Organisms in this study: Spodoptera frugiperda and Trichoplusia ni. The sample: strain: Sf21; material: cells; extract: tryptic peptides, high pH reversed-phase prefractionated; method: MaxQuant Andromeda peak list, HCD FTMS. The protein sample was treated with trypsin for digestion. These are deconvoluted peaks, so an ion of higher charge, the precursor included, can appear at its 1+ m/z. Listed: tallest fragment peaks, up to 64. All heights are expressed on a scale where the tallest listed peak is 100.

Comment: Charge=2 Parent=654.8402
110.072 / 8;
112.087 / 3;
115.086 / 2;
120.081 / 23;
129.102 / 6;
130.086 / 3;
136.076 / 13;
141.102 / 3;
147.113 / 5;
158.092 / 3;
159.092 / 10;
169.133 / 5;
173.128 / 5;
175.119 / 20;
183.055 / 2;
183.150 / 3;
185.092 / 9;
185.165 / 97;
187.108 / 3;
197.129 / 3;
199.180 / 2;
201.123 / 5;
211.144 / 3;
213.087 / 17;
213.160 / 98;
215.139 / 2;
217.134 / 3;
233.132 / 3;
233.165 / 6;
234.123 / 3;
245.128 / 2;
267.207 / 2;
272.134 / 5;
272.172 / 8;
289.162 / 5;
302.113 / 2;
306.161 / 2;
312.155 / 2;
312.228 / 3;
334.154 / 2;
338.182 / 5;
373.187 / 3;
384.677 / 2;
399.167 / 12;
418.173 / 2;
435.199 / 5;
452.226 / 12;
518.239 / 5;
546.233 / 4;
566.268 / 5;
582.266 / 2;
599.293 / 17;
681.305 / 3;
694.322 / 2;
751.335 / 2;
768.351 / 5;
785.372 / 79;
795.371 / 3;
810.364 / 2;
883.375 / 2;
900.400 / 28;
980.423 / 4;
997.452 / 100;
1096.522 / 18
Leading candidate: VIVPDWFYNR [99%]
Mass error: -0.3 ppm
Intensity explained: 85%
Cleavages seen: 8 of 9
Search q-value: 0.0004
Neutral mass: 1307.666 Da
What each peak is:
997.452	y7
213.160	b2
185.165	a2
785.372	y5
900.400	y6
120.081	immonium F
175.119	y1
1096.522	y8
213.087	int. PD
599.293	y4
136.076	immonium Y
399.167	int. PDW
452.226	y3
159.092	immonium W
185.092	int. PD-CO
289.162	y2
272.134	y2-NH3
169.133	int. VP-CO
768.351	y5-NH3
435.199	y3-NH3
980.423	y7-NH3
546.233	int. PDWF
197.129	int. VP
158.092	y1-NH3
312.228	b3
112.087	immonium R-NH3
334.154	int. WF
883.375	y6-NH3
312.155	int. VPD
306.161	int. WF-CO
582.266	y4-NH3
302.113	int. DW
384.677	y5-NH3++